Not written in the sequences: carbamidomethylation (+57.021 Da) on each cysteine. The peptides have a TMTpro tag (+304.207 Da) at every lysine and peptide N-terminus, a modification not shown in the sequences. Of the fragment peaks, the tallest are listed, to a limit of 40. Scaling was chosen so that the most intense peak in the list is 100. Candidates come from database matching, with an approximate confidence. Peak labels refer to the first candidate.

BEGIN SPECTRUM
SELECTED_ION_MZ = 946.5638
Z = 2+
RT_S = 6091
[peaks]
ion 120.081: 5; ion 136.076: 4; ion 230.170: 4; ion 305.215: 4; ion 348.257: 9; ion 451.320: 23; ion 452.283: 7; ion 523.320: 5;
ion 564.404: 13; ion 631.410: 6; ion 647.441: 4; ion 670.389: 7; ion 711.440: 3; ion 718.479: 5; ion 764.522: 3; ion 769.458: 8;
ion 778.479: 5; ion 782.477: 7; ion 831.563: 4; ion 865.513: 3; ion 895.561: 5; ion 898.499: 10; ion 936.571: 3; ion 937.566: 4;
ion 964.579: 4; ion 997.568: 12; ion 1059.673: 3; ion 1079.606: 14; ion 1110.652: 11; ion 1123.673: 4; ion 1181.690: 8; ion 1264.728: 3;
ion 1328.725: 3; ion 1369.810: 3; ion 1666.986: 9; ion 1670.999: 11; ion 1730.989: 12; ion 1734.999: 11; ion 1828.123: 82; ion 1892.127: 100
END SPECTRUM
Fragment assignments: y1 +K 451.320, y2 +I 564.404, y3 +M[+15.9949] 711.440, y4 +A 782.477, y5 +I 895.561, y7 +EV 1123.673, y9 +FV 1369.810, b1 +F 452.283, b2 +A 523.320, b3 +F 670.389, b4 +V 769.458, b5 +E 898.499, b6 +V 997.568, b7 +I 1110.652, b8 +A 1181.690, b9 +M[+15.9949] 1328.725, y3-CH4SO 647.441, y4-CH4SO 718.479, y5-CH4SO 831.563, y7-CH4SO 1059.673, b9-CH4SO 1264.728, precursor-H2O^2 937.566, precursor 1892.127, immonium F 120.081, cleaved tag 305.215
Proposed peptides:
- FAFVEVIAM[+15.9949]IK: 99%
Chemical formula: C78[13C]14H148N14[15N]4O21S
Bond coverage: 10 of 10
Protein match: Cytoplasmic FMR1-interacting protein (Cyfip2, A0A0G2JT63)
Position in protein: 448-458
Organism: Rattus norvegicus

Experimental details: Material from Rattus norvegicus was analysed. Sample details: material: hippocampus; time: aged (70 weeks old at start); tmt mix: ethanol gavage and water gavage rats; fraction: 23. Proteolysis: trypsin. Which instrument? Q Exactive HF.